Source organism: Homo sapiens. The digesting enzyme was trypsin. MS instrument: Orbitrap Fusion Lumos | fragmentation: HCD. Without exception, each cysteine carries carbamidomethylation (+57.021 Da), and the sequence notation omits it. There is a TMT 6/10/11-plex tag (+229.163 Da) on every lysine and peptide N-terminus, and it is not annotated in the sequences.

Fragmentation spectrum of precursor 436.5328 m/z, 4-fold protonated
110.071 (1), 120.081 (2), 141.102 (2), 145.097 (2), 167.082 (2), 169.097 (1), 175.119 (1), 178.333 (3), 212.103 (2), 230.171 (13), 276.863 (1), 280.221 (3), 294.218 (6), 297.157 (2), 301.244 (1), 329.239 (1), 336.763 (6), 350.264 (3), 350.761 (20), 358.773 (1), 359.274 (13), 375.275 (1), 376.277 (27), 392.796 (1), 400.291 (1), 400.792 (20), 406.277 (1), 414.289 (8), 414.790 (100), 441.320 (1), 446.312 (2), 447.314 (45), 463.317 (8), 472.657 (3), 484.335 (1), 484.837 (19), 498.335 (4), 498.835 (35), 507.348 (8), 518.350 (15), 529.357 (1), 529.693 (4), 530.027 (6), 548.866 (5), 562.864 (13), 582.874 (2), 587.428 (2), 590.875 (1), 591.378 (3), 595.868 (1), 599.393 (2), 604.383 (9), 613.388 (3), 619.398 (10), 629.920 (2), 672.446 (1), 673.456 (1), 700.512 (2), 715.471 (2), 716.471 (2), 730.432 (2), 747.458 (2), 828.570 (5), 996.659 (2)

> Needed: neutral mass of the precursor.
Computed: 1742.102 Da. Method: (m/z − 1.00728) × 4.

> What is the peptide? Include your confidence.
KLQPAQTAAK
Reliability: 0.99

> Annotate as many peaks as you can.
141.102 (internal PA-CO), 169.097 (internal PA), 230.171 (cleaved tag), 294.218 (b1^2+), 297.157 (internal QPA), 350.761 (b2^2+), 376.277 (y1), 406.277 (b3-NH3^2+), 414.790 (b3^2+), 447.314 (y2), 463.317 (b4^2+), 498.835 (b5^2+), 518.350 (y3), 562.864 (b6^2+), 587.428 (b1), 604.383 (b7-H2O^2+), 613.388 (b7^2+), 619.398 (y4), 700.512 (b2), 730.432 (y5-NH3), 747.458 (y5), 828.570 (b3), 996.659 (b5)